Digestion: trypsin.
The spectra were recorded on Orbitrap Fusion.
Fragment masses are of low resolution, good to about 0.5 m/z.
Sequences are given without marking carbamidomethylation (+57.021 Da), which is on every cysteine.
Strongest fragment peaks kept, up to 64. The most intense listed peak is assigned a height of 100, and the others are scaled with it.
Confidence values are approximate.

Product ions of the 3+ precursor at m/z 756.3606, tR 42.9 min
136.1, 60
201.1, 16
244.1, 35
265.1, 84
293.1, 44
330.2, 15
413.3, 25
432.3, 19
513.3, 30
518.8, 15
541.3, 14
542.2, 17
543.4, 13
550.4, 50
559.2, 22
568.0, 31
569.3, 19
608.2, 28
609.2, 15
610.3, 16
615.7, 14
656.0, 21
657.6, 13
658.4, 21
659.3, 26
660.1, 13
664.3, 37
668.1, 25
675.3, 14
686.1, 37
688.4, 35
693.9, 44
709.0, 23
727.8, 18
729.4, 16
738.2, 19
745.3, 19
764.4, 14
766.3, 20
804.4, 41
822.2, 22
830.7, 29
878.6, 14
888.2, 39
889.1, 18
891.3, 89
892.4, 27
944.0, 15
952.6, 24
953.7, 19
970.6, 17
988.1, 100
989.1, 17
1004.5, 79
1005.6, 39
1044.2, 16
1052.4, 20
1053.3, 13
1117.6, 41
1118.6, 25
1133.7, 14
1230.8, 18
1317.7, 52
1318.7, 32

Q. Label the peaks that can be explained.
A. immonium Y at 136.1; a(2) at 265.1; b(2) at 293.1; y(3) at 432.3; y(9)++ at 559.2; b(5) at 608.2; y(10)++ at 615.7; y(11)++ or y(17)+++ at 659.3; y(5) at 675.3; y(12)++ at 709.0; y(13)++ at 766.3; y(6) at 804.4; y(14)++ at 830.7; y(15)++ at 888.2; y(7) at 891.3; y(7) isotope at 892.4; y(16)++ at 952.6; y(17)++ at 988.1; y(8) at 1004.5; y(8) isotope at 1005.6; y(9) at 1117.6; y(9) isotope at 1118.6; y(10) at 1230.8; y(11) at 1317.7; y(11) isotope at 1318.7

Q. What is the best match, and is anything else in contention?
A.
#1 YEAEDQDVSLLLSEQDREK: confident

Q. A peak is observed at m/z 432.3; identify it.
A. Assignment for m/z 432.3: y(3), i.e. the last 3 residues (REK), charge 1+.

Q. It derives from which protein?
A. Eukaryotic translation initiation factor 3 subunit B (TIF3B1, Q9C5Z1), residues 631 to 649 (other genes whose proteins hold it: 5).

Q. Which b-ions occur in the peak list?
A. b2 and b5.

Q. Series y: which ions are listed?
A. y3, y5, y6, y7, y8, y9, y10, y11, y12, y13, y14, y15, y16 and y17.